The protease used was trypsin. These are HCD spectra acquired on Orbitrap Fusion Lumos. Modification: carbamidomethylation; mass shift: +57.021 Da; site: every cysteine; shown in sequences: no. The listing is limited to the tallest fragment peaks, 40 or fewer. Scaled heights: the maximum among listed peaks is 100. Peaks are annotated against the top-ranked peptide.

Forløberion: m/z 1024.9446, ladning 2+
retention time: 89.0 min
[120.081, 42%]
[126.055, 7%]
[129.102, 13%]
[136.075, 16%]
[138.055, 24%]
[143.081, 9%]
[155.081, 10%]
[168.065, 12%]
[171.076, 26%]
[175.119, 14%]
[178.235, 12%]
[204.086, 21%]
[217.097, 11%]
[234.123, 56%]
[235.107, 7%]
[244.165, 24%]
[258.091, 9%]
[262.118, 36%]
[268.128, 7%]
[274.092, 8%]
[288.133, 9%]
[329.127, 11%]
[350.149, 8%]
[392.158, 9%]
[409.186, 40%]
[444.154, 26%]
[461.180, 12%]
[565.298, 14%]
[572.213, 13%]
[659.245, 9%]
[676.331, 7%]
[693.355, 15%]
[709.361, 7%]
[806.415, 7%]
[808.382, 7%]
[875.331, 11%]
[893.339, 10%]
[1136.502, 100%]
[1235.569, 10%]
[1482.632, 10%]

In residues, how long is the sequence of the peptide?
Peptide length = 18 residues.

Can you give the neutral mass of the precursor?
A neutral mass of 2047.875 Da follows from (m/z − 1.00728) × 2.

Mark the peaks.
- 244.165: y2+ +PK
- 565.298: y5+ +SSF
- 693.355: y6+ +Q
- 808.382: y7+ +D
- 1136.502: y10+ +PCA
- 1235.569: y11+ +V
- 1482.632: y13+ +SC
- 262.118: b2+ +NF
- 409.186: b3+ +F
- 129.102: y1-H2O+
- 676.331: y6-NH3+
- 392.158: b3-NH3+
- 234.123: a2+
- 217.097: internal FS-H2O
- 235.107: internal FS
- 258.091: internal PC
- 329.127: internal PCA
- 444.154: internal PCAD
- 572.213: internal PCADQ
- 659.245: internal PCADQS
- 120.081: imm. F

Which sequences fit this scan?
* NFFSASCVPCADQSSFPK - confident

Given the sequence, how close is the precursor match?
Compared with the calculated m/z (1024.9457), the error amounts to -1.0 ppm.

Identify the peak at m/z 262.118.
The ion b2+ gives the peak at m/z 262.118; it corresponds to the first 2 residues (NF), charge 1+.